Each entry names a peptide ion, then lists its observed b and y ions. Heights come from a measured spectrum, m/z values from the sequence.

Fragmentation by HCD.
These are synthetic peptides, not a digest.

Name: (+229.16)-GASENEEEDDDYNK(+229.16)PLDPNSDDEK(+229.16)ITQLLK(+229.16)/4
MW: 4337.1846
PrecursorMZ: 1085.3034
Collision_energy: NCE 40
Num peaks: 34
287.1917 16 b1
358.2288 20 b2
376.2757 59 y1
445.2608 13 b3
489.3598 31 y2
574.3034 23 b4
602.4438 21 y3
651.4497 16 y7^2
688.3463 18 b5
715.9709 41 y8^2
730.5024 12 y4
773.4844 22 y9^2
817.3889 22 b6
830.9979 3 y10^2
831.5501 41 y5
874.5139 8 y11^2
881.1841 2 y17^3
931.5354 4 y12^2
944.6342 17 y6
946.4315 18 b7
973.5529 6 y19^3
980.0618 100 y13^2
1011.8952 4 y20^3
1027.9631 33 b14^2
1037.5752 5 y14^2
1075.4741 18 b8
1076.4896 12 b15^2
1132.1931 2 b24^3
1133.0316 6 b16^2
1142.6437 20 y16^2
1190.5450 89 b17^2
1305.5280 22 b10
1420.5549 29 b11
1697.6613 8 b13

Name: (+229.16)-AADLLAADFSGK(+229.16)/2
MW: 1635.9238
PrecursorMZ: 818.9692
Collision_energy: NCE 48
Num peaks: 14
301.2073 26 b1
372.2444 13 b2
376.2757 7 y1
433.2972 9 y2
487.2714 100 b3
520.3292 7 y3
600.3555 23 b4
667.3976 8 y4
713.4395 11 b5
782.4246 1 y5
784.4766 4 b6
853.4617 2 y6
924.4988 2 y7
970.5406 3 b8

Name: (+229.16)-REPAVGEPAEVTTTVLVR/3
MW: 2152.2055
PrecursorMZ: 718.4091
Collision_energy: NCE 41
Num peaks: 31
175.1190 61 y1
193.6393 4 b1^2
258.1606 4 b2^2
274.1874 7 y2
306.6870 3 b3^2
342.2055 19 b4^2
386.2713 25 b1
387.2714 11 y3
391.7397 11 b5^2
420.2505 41 b6^2
484.7718 100 b7^2
486.3398 18 y4
515.3139 15 b2
533.2982 86 b8^2
568.8167 51 b9^2
587.3875 22 y5
633.3380 76 b10^2
682.8722 22 b11^2
683.4038 20 b4
688.4352 45 y6
733.3961 10 b12^2
782.4722 14 b5
789.4828 96 y7
839.4937 23 b6
888.5513 60 y8
968.5363 70 b7
1017.5939 58 y9
1088.6310 44 y10
1185.6837 55 y11
1265.6687 17 b10
1371.7478 5 y13

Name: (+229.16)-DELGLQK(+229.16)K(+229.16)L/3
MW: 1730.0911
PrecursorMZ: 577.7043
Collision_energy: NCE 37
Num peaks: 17
345.1971 88 b1
423.8125 25 y3^2
474.2397 89 b2
487.8418 38 y4^2
489.3598 38 y2
544.3838 17 y5^2
572.8945 87 y6^2
587.3238 46 b3
621.8765 37 b7^2
629.4366 83 y7^2
644.3453 48 b4
693.9579 100 y8^2
757.4293 28 b5
846.6177 17 y3
885.4879 15 b6
974.6763 11 y4
1144.7819 9 y6

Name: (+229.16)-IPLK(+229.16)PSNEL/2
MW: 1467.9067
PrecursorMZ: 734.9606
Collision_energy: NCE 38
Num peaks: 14
343.2543 100 b1
375.1874 1 y3
440.3070 3 b2
455.8281 23 b4^2
547.8705 3 b6^2
553.3911 5 b3
559.2722 13 y5
563.8371 7 y8^2
604.8920 6 b7^2
669.4133 9 b8^2
910.6490 3 b4
916.5301 9 y6
1029.6141 2 y7
1126.6670 59 y8

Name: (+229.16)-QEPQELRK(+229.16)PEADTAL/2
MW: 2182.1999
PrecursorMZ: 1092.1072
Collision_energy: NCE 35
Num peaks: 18
358.2288 26 b1
487.2714 52 b2
671.8983 4 y10^2
712.3827 4 b4
734.4378 11 b8^2
841.4253 11 b5
847.4855 19 b10^2
848.9752 22 y13^2
883.0041 7 b11^2
913.4965 4 y14^2
940.5175 100 b12^2
991.0414 11 b13^2
1026.5599 15 b14^2
1073.6040 7 y8
1110.6105 7 b7
1229.7051 4 y9
1342.7892 11 y10
1696.9431 11 y13

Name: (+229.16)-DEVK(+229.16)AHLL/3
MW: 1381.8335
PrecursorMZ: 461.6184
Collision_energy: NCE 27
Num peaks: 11
245.1860 16 y2
345.1971 2 b1
382.2449 4 y3
453.2820 2 y4
455.3078 1 y6^2
465.7867 20 b4^2
474.2397 2 b2
501.3052 90 b5^2
519.8291 1 y7^2
569.8347 100 b6^2
626.3767 3 b7^2

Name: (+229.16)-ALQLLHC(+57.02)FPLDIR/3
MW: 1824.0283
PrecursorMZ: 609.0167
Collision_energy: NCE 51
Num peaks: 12
175.1190 39 y1
288.2030 70 y2
301.2073 42 b1
403.2299 2 y3
414.2914 55 b2
453.2921 1 b6^2
542.3500 100 b3
613.3668 4 y5
655.4340 35 b4
760.4352 2 y6
768.5181 11 b5
920.4658 2 y7